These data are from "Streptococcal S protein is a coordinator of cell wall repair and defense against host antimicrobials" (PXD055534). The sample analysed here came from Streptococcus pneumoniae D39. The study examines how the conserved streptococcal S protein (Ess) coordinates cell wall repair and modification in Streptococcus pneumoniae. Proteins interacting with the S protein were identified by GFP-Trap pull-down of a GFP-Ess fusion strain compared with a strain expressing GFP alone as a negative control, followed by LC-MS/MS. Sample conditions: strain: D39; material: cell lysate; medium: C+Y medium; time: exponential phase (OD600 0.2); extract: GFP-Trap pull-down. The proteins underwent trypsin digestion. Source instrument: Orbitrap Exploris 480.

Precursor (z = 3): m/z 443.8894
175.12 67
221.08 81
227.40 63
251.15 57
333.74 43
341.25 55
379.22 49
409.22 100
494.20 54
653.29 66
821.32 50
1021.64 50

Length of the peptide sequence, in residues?
11 residues.

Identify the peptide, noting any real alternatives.
IHQLGQDEAYR
Certainty: 0.99
Other candidates: none in contention

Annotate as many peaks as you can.
y1 175.12 | b2 251.15 | b3 379.22 | y3 409.22 | y5 653.29

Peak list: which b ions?
b2 and b3.

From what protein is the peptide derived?
Protein phosphatase PhpP (phpP, Q04J42), residues 85 to 95.

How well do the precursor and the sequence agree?
The expected m/z is 443.8897, making the error -0.7 ppm.